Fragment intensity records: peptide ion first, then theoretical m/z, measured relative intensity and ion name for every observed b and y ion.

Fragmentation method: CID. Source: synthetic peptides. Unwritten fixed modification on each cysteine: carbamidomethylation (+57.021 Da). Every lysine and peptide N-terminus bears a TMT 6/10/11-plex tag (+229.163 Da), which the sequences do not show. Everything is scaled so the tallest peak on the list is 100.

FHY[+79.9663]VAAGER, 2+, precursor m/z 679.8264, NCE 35
m/z 252.132; i 1.0; ann y5^2
m/z 304.162; i 9.0; ann y2
m/z 361.183; i 25.0; ann y3
m/z 377.239; i 69.0; ann b1
m/z 428.701; i 11.0; ann b4^2
m/z 432.220; i 51.0; ann y4
m/z 464.220; i 26.0; ann b5^2
m/z 491.711; i 34.0; ann y8^2
m/z 499.739; i 22.0; ann b6^2
m/z 503.257; i 33.0; ann y5
m/z 514.298; i 68.0; ann b2
m/z 528.249; i 33.0; ann b7^2
m/z 592.771; i 51.0; ann b8^2
m/z 602.326; i 100.0; ann y6
m/z 757.327; i 40.0; ann b3
m/z 845.355; i 34.0; ann y7
m/z 856.396; i 45.0; ann b4
m/z 927.433; i 35.0; ann b5
m/z 982.414; i 72.0; ann y8
m/z 998.470; i 55.0; ann b6
m/z 1055.491; i 28.0; ann b7
m/z 1184.534; i 97.0; ann b8

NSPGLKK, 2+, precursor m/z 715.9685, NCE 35
m/z 344.213; i 33.0; ann b1
m/z 376.276; i 35.0; ann y1
m/z 431.245; i 41.0; ann b2
m/z 452.323; i 3.0; ann y4^2
m/z 500.850; i 67.0; ann y5^2
m/z 528.298; i 22.0; ann b3
m/z 544.366; i 41.0; ann y6^2
m/z 585.319; i 17.0; ann b4
m/z 698.403; i 34.0; ann b5
m/z 733.534; i 21.0; ann y2
m/z 846.618; i 11.0; ann y3
m/z 903.639; i 13.0; ann y4
m/z 1000.692; i 100.0; ann y5
m/z 1055.661; i 25.0; ann b6
m/z 1087.724; i 35.0; ann y6

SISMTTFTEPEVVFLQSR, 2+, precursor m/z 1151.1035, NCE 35
m/z 390.210; i 2.0; ann y3
m/z 430.286; i 9.0; ann b2
m/z 503.294; i 2.0; ann y4
m/z 517.318; i 14.0; ann b3
m/z 602.322; i 2.0; ann y10^2
m/z 648.359; i 16.0; ann b4
m/z 650.362; i 12.0; ann y5
m/z 749.430; i 28.0; ann y6
m/z 776.904; i 1.0; ann y13^2
m/z 848.499; i 17.0; ann y7
m/z 850.454; i 16.0; ann b6
m/z 936.464; i 1.0; ann y16^2
m/z 977.541; i 2.0; ann y8
m/z 993.006; i 1.0; ann y17^2
m/z 997.523; i 14.0; ann b7
m/z 1074.594; i 100.0; ann y9
m/z 1098.570; i 20.0; ann b8
m/z 1203.637; i 20.0; ann y10
m/z 1227.613; i 44.0; ann b9
m/z 1304.684; i 34.0; ann y11
m/z 1451.753; i 19.0; ann y12
m/z 1453.708; i 7.0; ann b11
m/z 1552.801; i 28.0; ann y13
m/z 1651.845; i 6.0; ann b13
m/z 1653.848; i 20.0; ann y14
m/z 1784.889; i 5.0; ann y15
m/z 1798.913; i 3.0; ann b14
m/z 1871.921; i 16.0; ann y16
m/z 1911.998; i 2.0; ann b15
m/z 1985.005; i 3.0; ann y17

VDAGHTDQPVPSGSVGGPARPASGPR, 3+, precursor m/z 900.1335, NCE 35
m/z 329.193; i 6.6; ann y3
m/z 405.719; i 1.6; ann b6^2
m/z 444.266; i 32.8; ann b2
m/z 454.757; i 3.3; ann y9^2
m/z 463.232; i 3.3; ann b7^2
m/z 511.778; i 3.3; ann y11^2
m/z 515.303; i 8.2; ann b3
m/z 527.262; i 14.8; ann b8^2
m/z 561.312; i 3.3; ann y12^2
m/z 572.324; i 9.8; ann b4
m/z 575.788; i 6.6; ann b9^2
m/z 584.315; i 13.1; ann y6
m/z 604.828; i 1.6; ann y13^2
m/z 625.322; i 4.9; ann b10^2
m/z 633.339; i 3.3; ann y14^2
m/z 709.383; i 11.5; ann b5
m/z 717.365; i 6.6; ann b12^2
m/z 725.381; i 22.9; ann y16^2
m/z 740.416; i 3.3; ann y7
m/z 774.916; i 4.9; ann y17^2
m/z 810.431; i 4.9; ann b6
m/z 811.453; i 3.3; ann y8
m/z 823.442; i 31.2; ann y18^2
m/z 867.436; i 19.7; ann b16^2
m/z 887.471; i 42.6; ann y19^2
m/z 908.506; i 3.3; ann y9
m/z 925.458; i 100.0; ann b7
m/z 944.985; i 9.8; ann y20^2
m/z 995.509; i 9.8; ann y21^2
m/z 1053.516; i 11.5; ann b8
m/z 1058.043; i 4.9; ann b20^2
m/z 1064.038; i 9.8; ann y22^2
m/z 1092.549; i 14.8; ann y23^2
m/z 1128.067; i 67.2; ann y24^2
m/z 1142.088; i 1.6; ann b22^2
m/z 1150.569; i 1.6; ann b9
m/z 1185.604; i 26.2; ann b23^2
m/z 1249.637; i 9.8; ann b10
m/z 1262.641; i 8.2; ann b25^2
m/z 1433.722; i 8.2; ann b12
m/z 1449.756; i 4.9; ann y16
m/z 1773.935; i 3.3; ann y19

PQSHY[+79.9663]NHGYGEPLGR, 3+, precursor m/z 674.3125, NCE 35
m/z 232.140; i 2.0; ann y2
m/z 286.164; i 2.0; ann y5^2
m/z 314.674; i 1.0; ann y6^2
m/z 340.190; i 8.0; ann b4^2
m/z 345.224; i 4.0; ann y3
m/z 424.717; i 5.0; ann y8^2
m/z 442.277; i 68.0; ann y4
m/z 455.282; i 11.0; ann b2
m/z 461.705; i 10.0; ann b5^2
m/z 493.246; i 29.0; ann y9^2
m/z 518.726; i 21.0; ann b6^2
m/z 542.314; i 22.0; ann b3
m/z 550.268; i 9.0; ann y10^2
m/z 571.320; i 16.0; ann y5
m/z 587.256; i 53.0; ann b7^2
m/z 615.766; i 38.0; ann b8^2
m/z 628.341; i 57.0; ann y6
m/z 679.372; i 11.0; ann b4
m/z 697.298; i 14.0; ann b9^2
m/z 725.809; i 19.0; ann b10^2
m/z 740.312; i 4.0; ann y12^2
m/z 783.828; i 12.0; ann y13^2
m/z 790.330; i 72.0; ann b11^2
m/z 791.405; i 49.0; ann y7
m/z 838.856; i 6.0; ann b12^2
m/z 848.426; i 100.0; ann y8
m/z 895.398; i 8.0; ann b13^2
m/z 922.402; i 12.0; ann b5
m/z 923.909; i 19.0; ann b14^2
m/z 985.485; i 11.0; ann y9
m/z 1036.445; i 18.0; ann b6
m/z 1099.528; i 6.0; ann y10
m/z 1173.504; i 12.0; ann b7

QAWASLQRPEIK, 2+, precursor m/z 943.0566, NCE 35
m/z 358.229; i 35.5; ann b1
m/z 376.276; i 57.9; ann y1
m/z 429.266; i 46.0; ann b2
m/z 489.360; i 51.3; ann y2
m/z 500.311; i 5.3; ann y6^2
m/z 556.853; i 7.9; ann y7^2
m/z 585.833; i 19.7; ann b8^2
m/z 600.369; i 6.6; ann y8^2
m/z 615.345; i 56.6; ann b3
m/z 618.402; i 3.9; ann y3
m/z 634.359; i 7.9; ann b9^2
m/z 635.888; i 1.3; ann y9^2
m/z 686.382; i 55.3; ann b4
m/z 698.880; i 43.4; ann b10^2
m/z 715.455; i 100.0; ann y4
m/z 728.927; i 23.7; ann y10^2
m/z 755.422; i 44.7; ann b11^2
m/z 764.446; i 44.7; ann y11^2
m/z 773.414; i 38.2; ann b5
m/z 871.556; i 36.8; ann y5
m/z 886.498; i 34.2; ann b6
m/z 999.615; i 30.3; ann y6
m/z 1014.557; i 32.9; ann b7
m/z 1112.699; i 26.3; ann y7
m/z 1170.658; i 68.4; ann b8
m/z 1199.731; i 54.0; ann y8
m/z 1270.768; i 55.3; ann y9
m/z 1396.753; i 51.3; ann b10
m/z 1456.847; i 48.7; ann y10
m/z 1509.838; i 42.1; ann b11
m/z 1527.885; i 59.2; ann y11

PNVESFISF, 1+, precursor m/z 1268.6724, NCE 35
m/z 441.266; i 6.0; ann b2
m/z 540.334; i 9.0; ann b3
m/z 669.377; i 29.0; ann b4
m/z 756.409; i 26.0; ann b5
m/z 903.477; i 72.0; ann b6
m/z 1016.561; i 100.0; ann b7
m/z 1103.593; i 48.0; ann b8

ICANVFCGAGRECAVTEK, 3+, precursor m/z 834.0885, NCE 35
m/z 343.254; i 22.2; ann b1
m/z 376.276; i 28.9; ann y1
m/z 388.739; i 1.1; ann y5^2
m/z 468.755; i 2.2; ann y6^2
m/z 503.285; i 15.6; ann b2
m/z 505.318; i 11.1; ann y2
m/z 533.276; i 3.3; ann y7^2
m/z 574.322; i 7.8; ann b3
m/z 606.366; i 30.0; ann y3
m/z 611.327; i 4.4; ann y8^2
m/z 639.837; i 10.0; ann y9^2
m/z 675.356; i 14.4; ann y10^2
m/z 688.365; i 23.3; ann b4
m/z 703.867; i 30.0; ann y11^2
m/z 705.434; i 21.1; ann y4
m/z 718.360; i 21.1; ann b11^2
m/z 776.472; i 24.4; ann y5
m/z 782.882; i 33.3; ann b12^2
m/z 783.882; i 43.3; ann y12^2
m/z 787.433; i 42.2; ann b5
m/z 857.416; i 17.8; ann y13^2
m/z 862.897; i 6.7; ann b13^2
m/z 898.416; i 15.6; ann b14^2
m/z 906.950; i 6.7; ann y14^2
m/z 934.502; i 30.0; ann b6
m/z 936.502; i 18.9; ann y6
m/z 947.950; i 11.1; ann b15^2
m/z 963.972; i 24.4; ann y15^2
m/z 998.474; i 12.2; ann b16^2
m/z 999.490; i 30.0; ann y16^2
m/z 1062.995; i 37.8; ann b17^2
m/z 1065.545; i 14.4; ann y7
m/z 1079.506; i 100.0; ann y17^2
m/z 1094.532; i 12.2; ann b7
m/z 1151.554; i 7.8; ann b8
m/z 1222.591; i 10.0; ann b9
m/z 1278.667; i 4.4; ann y9
m/z 1279.612; i 6.7; ann b10
m/z 1349.704; i 2.2; ann y10
m/z 1406.726; i 2.2; ann y11
m/z 1435.714; i 1.1; ann b11
m/z 1566.757; i 1.1; ann y12
m/z 1713.825; i 1.1; ann y13
m/z 1894.892; i 1.1; ann b15

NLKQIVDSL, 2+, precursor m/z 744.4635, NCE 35
m/z 344.213; i 2.0; ann b1
m/z 457.297; i 3.0; ann b2
m/z 471.810; i 11.0; ann b4^2
m/z 528.352; i 19.0; ann b5^2
m/z 577.887; i 19.0; ann b6^2
m/z 635.400; i 100.0; ann b7^2
m/z 678.916; i 13.0; ann b8^2
m/z 814.555; i 2.0; ann b3
m/z 942.614; i 1.0; ann b4
m/z 1031.630; i 2.0; ann y7
m/z 1055.698; i 1.0; ann b5
m/z 1144.714; i 2.0; ann y8

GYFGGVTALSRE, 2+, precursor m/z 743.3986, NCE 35
m/z 287.192; i 12.0; ann b1
m/z 304.162; i 4.0; ann y2
m/z 391.194; i 10.0; ann y3
m/z 445.241; i 2.0; ann y9^2
m/z 450.255; i 31.0; ann b2
m/z 504.278; i 10.0; ann y4
m/z 518.775; i 2.0; ann y10^2
m/z 575.315; i 18.0; ann y5
m/z 597.323; i 48.0; ann b3
m/z 600.306; i 4.0; ann y11^2
m/z 654.345; i 28.0; ann b4
m/z 669.872; i 100.0; ann b11^2
m/z 676.362; i 30.0; ann y6
m/z 711.366; i 79.0; ann b5
m/z 775.431; i 7.0; ann y7
m/z 810.435; i 53.0; ann b6
m/z 832.452; i 24.0; ann y8
m/z 889.474; i 60.0; ann y9
m/z 911.482; i 37.0; ann b7
m/z 982.520; i 68.0; ann b8
m/z 1036.542; i 45.0; ann y10
m/z 1095.604; i 45.0; ann b9
m/z 1182.636; i 19.0; ann b10
m/z 1199.605; i 13.0; ann y11

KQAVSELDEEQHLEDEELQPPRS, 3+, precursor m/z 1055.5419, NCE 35
m/z 393.766; i 1.0; ann b3^2
m/z 443.300; i 1.0; ann b4^2
m/z 456.257; i 26.0; ann y4
m/z 486.816; i 2.0; ann b5^2
m/z 551.337; i 3.0; ann b6^2
m/z 584.315; i 4.0; ann y5
m/z 587.428; i 4.0; ann b1
m/z 607.879; i 2.0; ann b7^2
m/z 656.823; i 1.0; ann y11^2
m/z 665.393; i 15.0; ann b8^2
m/z 697.399; i 7.0; ann y6
m/z 715.487; i 2.0; ann b2
m/z 725.352; i 3.0; ann y12^2
m/z 729.914; i 6.0; ann b9^2
m/z 786.524; i 4.0; ann b3
m/z 789.381; i 2.0; ann y13^2
m/z 794.435; i 9.0; ann b10^2
m/z 826.442; i 8.0; ann y7
m/z 853.903; i 7.0; ann y14^2
m/z 858.464; i 17.0; ann b11^2
m/z 885.592; i 6.0; ann b4
m/z 918.424; i 8.0; ann y15^2
m/z 926.994; i 18.0; ann b12^2
m/z 955.484; i 19.0; ann y8
m/z 972.624; i 2.0; ann b5
m/z 975.937; i 2.0; ann y16^2
m/z 983.536; i 10.0; ann b13^2
m/z 1032.479; i 2.0; ann y17^2
m/z 1070.511; i 8.0; ann y9
m/z 1097.001; i 4.0; ann y18^2
m/z 1101.667; i 5.0; ann b6
m/z 1105.571; i 39.0; ann b15^2
m/z 1170.092; i 10.0; ann b16^2
m/z 1199.554; i 18.0; ann y10
m/z 1214.751; i 3.0; ann b7
m/z 1225.570; i 2.0; ann y21^2
m/z 1234.613; i 17.0; ann b17^2
m/z 1289.599; i 1.0; ann y22^2
m/z 1291.155; i 17.0; ann b18^2
m/z 1312.638; i 15.0; ann y11
m/z 1329.778; i 16.0; ann b8
m/z 1355.185; i 100.0; ann b19^2
m/z 1403.711; i 1.0; ann b20^2
m/z 1449.697; i 8.0; ann y12
m/z 1452.237; i 1.0; ann b21^2
m/z 1458.820; i 4.0; ann b9
m/z 1577.755; i 1.0; ann y13
m/z 1587.863; i 6.0; ann b10
m/z 1715.922; i 6.0; ann b11
m/z 1835.841; i 1.0; ann y15

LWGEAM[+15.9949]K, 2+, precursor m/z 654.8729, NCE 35
m/z 343.254; i 100.0; ann b1
m/z 376.276; i 43.0; ann y1
m/z 483.749; i 4.0; ann y6^2
m/z 523.311; i 22.0; ann y2
m/z 529.334; i 60.0; ann b2
m/z 586.355; i 18.0; ann b3
m/z 594.348; i 34.0; ann y3
m/z 715.398; i 67.0; ann b4
m/z 723.391; i 10.0; ann y4
m/z 780.412; i 46.0; ann y5
m/z 786.435; i 23.0; ann b5
m/z 933.470; i 14.0; ann b6
m/z 966.492; i 86.0; ann y6

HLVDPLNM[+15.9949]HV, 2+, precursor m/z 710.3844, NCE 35
m/z 255.145; i 3.0; ann y2
m/z 367.229; i 3.0; ann b1
m/z 402.181; i 2.0; ann y3
m/z 452.776; i 1.0; ann b6^2
m/z 480.313; i 4.0; ann b2
m/z 509.798; i 2.0; ann b7^2
m/z 516.224; i 3.0; ann y4
m/z 579.382; i 9.0; ann b3
m/z 583.315; i 6.0; ann b8^2
m/z 629.308; i 7.0; ann y5
m/z 651.845; i 29.0; ann b9^2
m/z 694.409; i 100.0; ann b4
m/z 726.360; i 60.0; ann y6
m/z 841.387; i 4.0; ann y7
m/z 904.545; i 6.0; ann b6
m/z 940.456; i 2.0; ann y8
m/z 1018.588; i 6.0; ann b7
m/z 1053.540; i 2.0; ann y9
m/z 1165.624; i 6.0; ann b8